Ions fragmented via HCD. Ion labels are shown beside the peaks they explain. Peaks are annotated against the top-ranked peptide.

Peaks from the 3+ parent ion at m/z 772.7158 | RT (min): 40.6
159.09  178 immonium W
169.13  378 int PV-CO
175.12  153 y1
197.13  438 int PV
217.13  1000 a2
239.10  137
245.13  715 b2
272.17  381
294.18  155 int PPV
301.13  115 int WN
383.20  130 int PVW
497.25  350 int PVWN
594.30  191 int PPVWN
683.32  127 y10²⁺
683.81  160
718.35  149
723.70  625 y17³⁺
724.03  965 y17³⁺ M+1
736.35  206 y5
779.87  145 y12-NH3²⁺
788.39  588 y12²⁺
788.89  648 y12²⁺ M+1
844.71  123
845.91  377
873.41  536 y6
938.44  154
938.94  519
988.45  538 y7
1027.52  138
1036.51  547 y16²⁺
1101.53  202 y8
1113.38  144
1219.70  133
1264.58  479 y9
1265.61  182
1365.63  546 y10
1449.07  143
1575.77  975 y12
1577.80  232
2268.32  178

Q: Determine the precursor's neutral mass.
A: Neutral mass = 3 × (m/z − 1.00728) = 2315.126 Da.

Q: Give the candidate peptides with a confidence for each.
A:
1) FPPVWNPITYLDHNNFWR | near certain